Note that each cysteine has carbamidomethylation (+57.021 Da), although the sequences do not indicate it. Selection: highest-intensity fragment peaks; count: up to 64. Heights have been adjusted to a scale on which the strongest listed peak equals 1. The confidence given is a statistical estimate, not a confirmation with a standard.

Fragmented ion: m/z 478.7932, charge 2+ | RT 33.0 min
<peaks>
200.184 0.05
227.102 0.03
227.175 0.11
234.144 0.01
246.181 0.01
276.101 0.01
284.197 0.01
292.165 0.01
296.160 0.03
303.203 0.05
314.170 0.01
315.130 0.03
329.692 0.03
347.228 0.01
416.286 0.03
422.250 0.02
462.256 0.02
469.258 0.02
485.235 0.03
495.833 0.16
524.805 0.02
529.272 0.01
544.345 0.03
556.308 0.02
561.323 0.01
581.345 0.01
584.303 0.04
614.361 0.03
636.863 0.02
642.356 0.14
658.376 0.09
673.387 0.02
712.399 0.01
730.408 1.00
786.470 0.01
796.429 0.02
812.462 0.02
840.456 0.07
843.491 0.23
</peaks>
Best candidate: IIGEQLGVK (prob. 99%)
Modifications: none | Elemental formula: C43H77N11O13 | Monoisotopic mass: 955.5702 Da | Precursor mass error: +1.7 ppm | Share of listed intensity explained: 63% | Bonds covered: 7 of 8 | Observed mass: 955.572 Da
Fragment assignments: 246.181 = y2, 303.203 = y3, 416.286 = y4, 544.345 = y5, 673.387 = y6, 730.408 = y7, 843.491 = y8, 422.250 = y8(2+), 227.175 = b2, 284.197 = b3, 712.399 = y7-H2O, 315.130 = GEQ internal

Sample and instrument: Proteolysis was carried out with trypsin. Instrument used: Orbitrap Exploris 480. Fragmentation used: HCD.